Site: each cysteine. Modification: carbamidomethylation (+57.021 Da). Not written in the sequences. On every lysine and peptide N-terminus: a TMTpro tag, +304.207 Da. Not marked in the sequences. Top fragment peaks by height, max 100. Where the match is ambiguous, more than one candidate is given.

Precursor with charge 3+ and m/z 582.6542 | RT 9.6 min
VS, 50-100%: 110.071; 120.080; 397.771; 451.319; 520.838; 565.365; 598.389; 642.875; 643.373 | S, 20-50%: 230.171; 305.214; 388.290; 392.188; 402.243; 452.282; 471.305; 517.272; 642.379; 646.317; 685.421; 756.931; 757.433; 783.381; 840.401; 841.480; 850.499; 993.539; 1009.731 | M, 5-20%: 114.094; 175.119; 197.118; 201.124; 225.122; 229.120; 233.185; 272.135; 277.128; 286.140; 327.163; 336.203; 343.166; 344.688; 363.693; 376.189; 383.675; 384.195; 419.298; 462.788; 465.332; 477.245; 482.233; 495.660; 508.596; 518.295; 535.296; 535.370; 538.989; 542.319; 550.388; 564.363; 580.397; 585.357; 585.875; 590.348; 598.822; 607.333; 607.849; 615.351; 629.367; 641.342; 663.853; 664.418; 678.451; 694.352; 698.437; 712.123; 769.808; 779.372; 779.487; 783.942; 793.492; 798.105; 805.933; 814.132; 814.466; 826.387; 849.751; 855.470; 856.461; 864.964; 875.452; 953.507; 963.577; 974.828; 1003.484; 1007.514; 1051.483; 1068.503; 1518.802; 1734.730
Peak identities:
175.119	y1 +R
402.243	y3 +LN
517.272	y4 +D
646.317	y5 +E
783.381	y6 +H
392.188	y6 2+
477.245	y8 2+ +GL
1068.503	y9 +D
452.282	b1 +F
565.365	b2 +L
678.451	b3 +L
793.492	b4 +D
850.499	b5 +G
963.577	b6 +L
615.351	b8 2+ +HE
272.135	y2-NH3
383.675	y6-NH3 2+
1051.483	y9-NH3
663.853	b9-H2O 2+
286.140	int LDG
110.071	immonium H
120.080	immonium F
305.214	intact tag
Possible sequences:
- FLLDGLHEDLNR - 0.99
Mods: only the fixed ones
Chemical formula: C72[13C]7H125N19[15N]2O23
Calculated mass: 1744.9433 Da
Error: -1.4 ppm
Share of listed intensity explained: 30%
Backbone bonds with an ion: 10 of 11
Neutral mass: 1744.941 Da
Cleavage: one end was not made by the enzyme
Residues the ladder does not order: L10-N11

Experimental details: The sample was prepared from Homo sapiens. Conditions of this sample: run type: fraction series; material: spinal cord tissue; extract: high-pH reversed-phase peptide fraction; fraction: 87. Enzymatic digestion was performed using trypsin. MS2 spectra: HCD, acquired on Orbitrap Astral.